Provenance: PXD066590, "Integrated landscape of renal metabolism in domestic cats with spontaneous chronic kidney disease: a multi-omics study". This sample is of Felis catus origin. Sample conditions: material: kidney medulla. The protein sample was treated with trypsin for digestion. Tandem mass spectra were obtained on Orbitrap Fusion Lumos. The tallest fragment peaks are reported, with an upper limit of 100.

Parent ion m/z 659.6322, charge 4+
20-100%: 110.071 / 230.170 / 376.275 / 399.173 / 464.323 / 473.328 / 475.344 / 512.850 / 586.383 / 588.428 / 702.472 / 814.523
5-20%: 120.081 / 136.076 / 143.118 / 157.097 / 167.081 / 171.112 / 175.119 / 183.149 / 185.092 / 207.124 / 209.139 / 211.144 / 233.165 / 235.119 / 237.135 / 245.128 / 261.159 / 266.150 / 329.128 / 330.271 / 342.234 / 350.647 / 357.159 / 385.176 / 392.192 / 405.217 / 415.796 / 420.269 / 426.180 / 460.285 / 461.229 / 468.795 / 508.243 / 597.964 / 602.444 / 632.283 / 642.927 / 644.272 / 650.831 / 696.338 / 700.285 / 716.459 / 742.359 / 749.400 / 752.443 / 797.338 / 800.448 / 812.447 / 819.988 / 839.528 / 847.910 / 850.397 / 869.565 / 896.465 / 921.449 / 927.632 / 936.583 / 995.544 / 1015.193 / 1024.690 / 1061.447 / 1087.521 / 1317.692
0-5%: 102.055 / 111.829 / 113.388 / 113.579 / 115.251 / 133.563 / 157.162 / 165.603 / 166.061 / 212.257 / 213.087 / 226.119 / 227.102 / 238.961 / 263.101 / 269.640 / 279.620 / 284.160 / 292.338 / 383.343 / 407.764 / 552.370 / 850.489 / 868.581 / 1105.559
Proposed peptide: C(+57.02)PVPEIPGAPSVFIFPPK(+229.16)PK(+229.16)
P(correct): 99%
Theoretical neutral mass: 2634.5013 Da
Mass error: -0.6 ppm
Intensity explained: 38%
Backbone bonds with an ion: 11 of 19
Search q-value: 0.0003
Stretches of unproven order: C1-V3, P4-I6, P7-A9, P10-V12
Identified fragments: 102.055 imm E, 120.081 imm F, 226.119 internal PGA, 230.170 whole tag, 266.150 internal PSV-H2O, 284.160 internal PSV, 342.234 y5³⁺, 357.159 b3, 376.275 y1, 415.796 y3²⁺, 464.323 y4²⁺, 473.328 y2, 512.850 y5²⁺, 552.370 internal PPK(+229.16), 586.383 y6²⁺, 642.927 y7²⁺, 696.338 b6, 716.459 y8²⁺, 921.449 b9, 927.632 y4, 1024.690 y5, 1087.521 b11-H2O